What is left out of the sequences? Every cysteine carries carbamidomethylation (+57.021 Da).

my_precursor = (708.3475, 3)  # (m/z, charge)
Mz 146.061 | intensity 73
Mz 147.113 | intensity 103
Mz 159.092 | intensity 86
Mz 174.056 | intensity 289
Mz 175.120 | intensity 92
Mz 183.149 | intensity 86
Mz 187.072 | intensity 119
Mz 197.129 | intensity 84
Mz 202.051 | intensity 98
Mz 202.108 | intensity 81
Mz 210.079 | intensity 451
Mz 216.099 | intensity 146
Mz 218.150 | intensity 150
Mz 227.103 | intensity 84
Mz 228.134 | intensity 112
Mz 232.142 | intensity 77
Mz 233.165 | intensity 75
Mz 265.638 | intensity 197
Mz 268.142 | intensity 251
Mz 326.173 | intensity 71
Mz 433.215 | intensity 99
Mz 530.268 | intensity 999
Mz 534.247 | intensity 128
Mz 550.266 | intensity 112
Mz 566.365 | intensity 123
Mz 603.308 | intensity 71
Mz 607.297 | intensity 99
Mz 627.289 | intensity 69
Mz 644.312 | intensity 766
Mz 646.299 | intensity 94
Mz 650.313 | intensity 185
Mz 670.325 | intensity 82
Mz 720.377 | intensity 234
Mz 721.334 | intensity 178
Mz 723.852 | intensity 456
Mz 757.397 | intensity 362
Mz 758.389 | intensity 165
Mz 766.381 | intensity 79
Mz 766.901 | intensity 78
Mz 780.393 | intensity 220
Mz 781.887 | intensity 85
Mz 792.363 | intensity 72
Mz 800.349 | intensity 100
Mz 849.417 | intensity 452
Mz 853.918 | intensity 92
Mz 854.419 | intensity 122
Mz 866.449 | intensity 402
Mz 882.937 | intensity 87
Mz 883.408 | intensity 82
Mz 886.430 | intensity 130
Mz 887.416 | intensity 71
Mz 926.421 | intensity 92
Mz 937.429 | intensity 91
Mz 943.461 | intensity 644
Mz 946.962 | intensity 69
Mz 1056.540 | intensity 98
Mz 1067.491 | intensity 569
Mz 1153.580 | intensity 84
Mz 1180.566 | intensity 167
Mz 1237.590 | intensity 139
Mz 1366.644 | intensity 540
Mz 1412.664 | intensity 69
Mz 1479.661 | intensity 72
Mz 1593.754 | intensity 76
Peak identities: {"147.11": "y1", "187.07": "b2", "326.17": "int TQ(-nh3)L", "534.25": "b9++", "757.40": "y6", "780.39": "y13++", "886.43": "y7", "926.42": "y8-NH3", "943.46": "y8", "1056.54": "y9", "1067.49": "b9", "1180.57": "b10", "1237.59": "b11", "1366.64": "b12"}
Hits:
1. EGYTIYKTQ(-nh3)LGEDHEKTK, 40%
Precursor neutral mass: 2122.021 Da

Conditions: Organism(s): Mus musculus. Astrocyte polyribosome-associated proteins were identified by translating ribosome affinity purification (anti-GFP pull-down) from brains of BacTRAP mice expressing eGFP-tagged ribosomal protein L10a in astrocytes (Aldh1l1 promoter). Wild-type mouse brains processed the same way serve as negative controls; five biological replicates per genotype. Brain homogenate TRAP with anti-GFP magnetic beads after bead and IgG pre-clearing, KCl washes, Laemmli elution, SDS-PAGE single gel slice, in-gel trypsin/Lys-C digestion, label-free LC-MS/MS on Q Exactive HF-X. Proteolytic enzyme: trypsin. Acquired with HCD fragmentation.